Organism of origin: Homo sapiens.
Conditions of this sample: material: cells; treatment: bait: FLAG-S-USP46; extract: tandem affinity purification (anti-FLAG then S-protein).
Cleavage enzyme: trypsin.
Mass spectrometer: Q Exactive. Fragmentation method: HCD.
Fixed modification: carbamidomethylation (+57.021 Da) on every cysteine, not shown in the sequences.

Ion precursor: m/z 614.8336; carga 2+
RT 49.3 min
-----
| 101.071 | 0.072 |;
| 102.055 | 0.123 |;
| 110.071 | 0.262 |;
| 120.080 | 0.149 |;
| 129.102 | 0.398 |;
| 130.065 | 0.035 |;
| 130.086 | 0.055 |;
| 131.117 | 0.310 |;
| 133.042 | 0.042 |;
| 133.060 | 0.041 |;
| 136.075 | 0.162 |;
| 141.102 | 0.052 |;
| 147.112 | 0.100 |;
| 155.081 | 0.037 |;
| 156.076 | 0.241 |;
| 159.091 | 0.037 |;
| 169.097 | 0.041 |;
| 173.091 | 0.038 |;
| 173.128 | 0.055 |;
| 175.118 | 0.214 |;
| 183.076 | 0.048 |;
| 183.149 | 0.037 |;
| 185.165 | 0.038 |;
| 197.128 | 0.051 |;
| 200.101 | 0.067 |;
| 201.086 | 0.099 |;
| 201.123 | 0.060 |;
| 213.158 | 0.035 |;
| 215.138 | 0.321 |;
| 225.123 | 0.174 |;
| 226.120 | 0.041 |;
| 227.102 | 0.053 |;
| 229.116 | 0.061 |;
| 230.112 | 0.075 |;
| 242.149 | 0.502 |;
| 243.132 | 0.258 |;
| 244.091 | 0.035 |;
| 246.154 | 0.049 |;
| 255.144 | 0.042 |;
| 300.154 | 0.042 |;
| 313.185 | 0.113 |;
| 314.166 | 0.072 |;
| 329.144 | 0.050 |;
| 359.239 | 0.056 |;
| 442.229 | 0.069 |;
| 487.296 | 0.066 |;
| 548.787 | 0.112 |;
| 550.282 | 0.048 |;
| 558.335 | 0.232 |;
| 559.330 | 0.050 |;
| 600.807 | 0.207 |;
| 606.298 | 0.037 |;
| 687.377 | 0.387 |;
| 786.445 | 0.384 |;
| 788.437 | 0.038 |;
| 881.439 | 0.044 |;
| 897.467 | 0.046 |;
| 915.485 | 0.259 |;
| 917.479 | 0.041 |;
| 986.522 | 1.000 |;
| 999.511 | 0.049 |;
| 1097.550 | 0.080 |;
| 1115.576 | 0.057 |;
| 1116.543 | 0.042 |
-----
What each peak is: 986.522 is y9, 242.149 is b2, 687.377 is y6, 786.445 is y7, 915.485 is y8, 558.335 is y5, 175.118 is y1, 225.123 is b2-NH3, 102.055 is immonium E, 313.185 is b3, 548.787 is y10-H2O^2, 201.086 is int AE, 1097.550 is y10-NH3, 101.071 is immonium Q, 442.229 is b4, 200.101 is int QA, 487.296 is y4, 229.116 is int EV, 201.123 is int EV-CO, 359.239 is y3, 329.144 is int QAE, 246.154 is y2, 183.076 is int AE-H2O, 897.467 is y8-H2O, 300.154 is int AEV, 173.091 is int AE-CO
Candidate sequences: {"IQAEVEAQLAR as its M+1 isotope": "90%"}
Mods: none | Monoisotopic mass: 1226.6619 Da | Precursor neutral mass: 1227.653 Da (M+1 peak)